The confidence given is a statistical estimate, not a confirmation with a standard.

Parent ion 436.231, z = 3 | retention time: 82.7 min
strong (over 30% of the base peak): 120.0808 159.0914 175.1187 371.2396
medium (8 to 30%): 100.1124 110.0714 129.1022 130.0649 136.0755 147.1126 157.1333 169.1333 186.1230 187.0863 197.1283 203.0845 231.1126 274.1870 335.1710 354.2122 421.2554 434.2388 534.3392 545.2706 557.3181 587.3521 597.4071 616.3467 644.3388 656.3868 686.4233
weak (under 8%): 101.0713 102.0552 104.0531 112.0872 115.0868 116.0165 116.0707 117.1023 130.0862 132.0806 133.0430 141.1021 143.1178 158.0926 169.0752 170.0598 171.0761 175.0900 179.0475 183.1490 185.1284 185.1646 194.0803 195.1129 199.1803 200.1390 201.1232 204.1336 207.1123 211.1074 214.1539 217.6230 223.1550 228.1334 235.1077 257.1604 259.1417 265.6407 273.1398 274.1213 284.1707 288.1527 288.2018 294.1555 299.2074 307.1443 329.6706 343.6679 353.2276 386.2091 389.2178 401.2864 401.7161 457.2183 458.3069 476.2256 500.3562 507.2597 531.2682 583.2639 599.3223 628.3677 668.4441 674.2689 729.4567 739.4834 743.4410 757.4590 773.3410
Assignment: (cam)-VHYGC(cam)VIFVR
Est. probability: 45%
Alternative assignments: VH(cam)YGC(cam)VIFVR, probability 30%
The peaks do not settle the modification site.
What each peak is (best match): 175.1187 -> y1; 120.0808 -> imm F; 421.2554 -> y3; 129.1022 -> a1; 110.0714 -> imm H; 274.1870 -> y2; 136.0755 -> imm Y; 534.3392 -> y4; 294.1555 -> b2; 158.0926 -> y1-NH3; 674.2689 -> b5; 257.1604 -> y2-NH3; 133.0430 -> imm C(cam); 773.3410 -> b6; 457.2183 -> b3; 112.0872 -> imm R-NH3; 507.2597 -> y8 2+

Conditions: Sample from Mus musculus. Sample conditions: genotype: wild type. Digestion of the proteins employed trypsin. Spectra were recorded on Q Exactive Plus using HCD fragmentation.